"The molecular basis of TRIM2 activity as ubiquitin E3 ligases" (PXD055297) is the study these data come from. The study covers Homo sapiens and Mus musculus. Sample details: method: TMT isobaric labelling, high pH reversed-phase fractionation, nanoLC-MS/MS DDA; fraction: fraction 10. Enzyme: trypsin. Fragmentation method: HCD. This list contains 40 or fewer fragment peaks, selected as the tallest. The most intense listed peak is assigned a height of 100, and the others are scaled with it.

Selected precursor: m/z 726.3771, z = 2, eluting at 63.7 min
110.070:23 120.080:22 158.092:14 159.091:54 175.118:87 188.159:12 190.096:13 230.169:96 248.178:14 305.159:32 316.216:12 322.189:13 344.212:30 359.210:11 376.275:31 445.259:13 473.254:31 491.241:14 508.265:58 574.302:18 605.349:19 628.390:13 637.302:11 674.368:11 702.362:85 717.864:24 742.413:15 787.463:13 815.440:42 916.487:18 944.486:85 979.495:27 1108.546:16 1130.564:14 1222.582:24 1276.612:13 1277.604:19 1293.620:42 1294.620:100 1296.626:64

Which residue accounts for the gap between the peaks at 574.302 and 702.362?
The separation is 128.060, consistent with glutamine (Q) at residue mass 128.059.

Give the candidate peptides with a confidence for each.
[TMT6plex]-NETQIEWFR (confidence 99%)

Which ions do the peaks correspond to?
175.118  y1
322.189  y2
508.265  y3
637.302  y4
979.495  y7
1108.546  y8
344.212  b1
473.254  b2
574.302  b3
702.362  b4
815.440  b5
944.486  b6
1130.564  b7
158.092  y1-NH3
305.159  y2-NH3
491.241  y3-NH3
316.216  a1
445.259  a2
674.368  a4
916.487  a6
717.864  prec-NH3++
120.080  imm(F)
159.091  imm(W)
230.169  tag ion

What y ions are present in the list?
y1, y2, y3, y4, y7 and y8.

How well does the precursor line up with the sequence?
theoretical_mz=726.3777; error=-0.8 ppm.

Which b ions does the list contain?
b1, b2, b3, b4, b5, b6 and b7.

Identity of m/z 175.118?
The peak at m/z 175.118 is y1: the last residue (R), charge 1+.